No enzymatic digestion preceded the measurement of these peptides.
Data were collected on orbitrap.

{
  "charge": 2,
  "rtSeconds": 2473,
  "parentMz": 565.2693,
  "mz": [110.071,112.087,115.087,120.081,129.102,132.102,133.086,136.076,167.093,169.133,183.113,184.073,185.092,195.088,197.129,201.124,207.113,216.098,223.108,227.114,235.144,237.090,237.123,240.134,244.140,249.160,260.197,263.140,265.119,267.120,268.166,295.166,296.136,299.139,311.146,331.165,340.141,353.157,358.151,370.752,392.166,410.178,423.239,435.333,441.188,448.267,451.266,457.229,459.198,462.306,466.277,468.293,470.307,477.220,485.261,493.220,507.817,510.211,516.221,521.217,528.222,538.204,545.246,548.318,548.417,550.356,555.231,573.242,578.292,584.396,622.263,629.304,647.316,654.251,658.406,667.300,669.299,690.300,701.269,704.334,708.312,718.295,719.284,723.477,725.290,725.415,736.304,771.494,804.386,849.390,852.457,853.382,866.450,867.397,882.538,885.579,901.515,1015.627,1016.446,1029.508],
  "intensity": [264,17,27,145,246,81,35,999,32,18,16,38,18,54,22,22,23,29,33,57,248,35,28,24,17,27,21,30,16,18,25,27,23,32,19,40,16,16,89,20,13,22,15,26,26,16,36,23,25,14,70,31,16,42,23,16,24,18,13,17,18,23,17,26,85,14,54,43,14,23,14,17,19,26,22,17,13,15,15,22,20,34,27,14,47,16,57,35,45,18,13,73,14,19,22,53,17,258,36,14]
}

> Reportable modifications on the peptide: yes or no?
No reportable modification.

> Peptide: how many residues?
A total of 9 residues.

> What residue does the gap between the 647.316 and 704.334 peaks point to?
The interval measures 57.018 and matches glycine (G), residue mass 57.021.

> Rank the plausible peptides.
VYYGHTNYI
Probability correct: 0.98

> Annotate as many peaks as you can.
132.102 [y1], 295.166 [y2], 647.316 [y5], 704.334 [y6], 867.397 [y7], 263.140 [b2], 629.304 [y5-18], 849.390 [y7-18], 235.144 [a2], 296.136 [int GHT], 353.157 [int HTN], 358.151 [int YGH], 410.178 [int GHTN], 459.198 [int YGHT], 516.221 [int HTNY], 521.217 [int YYGH], 110.071 [immonium H], 136.076 [immonium Y]

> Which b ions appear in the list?
b2.

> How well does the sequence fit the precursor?
Error 0.0 ppm vs. calculated m/z 565.2693.

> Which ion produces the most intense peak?
That's immonium Y at m/z 136.076, in other words the immonium ion of tyrosine.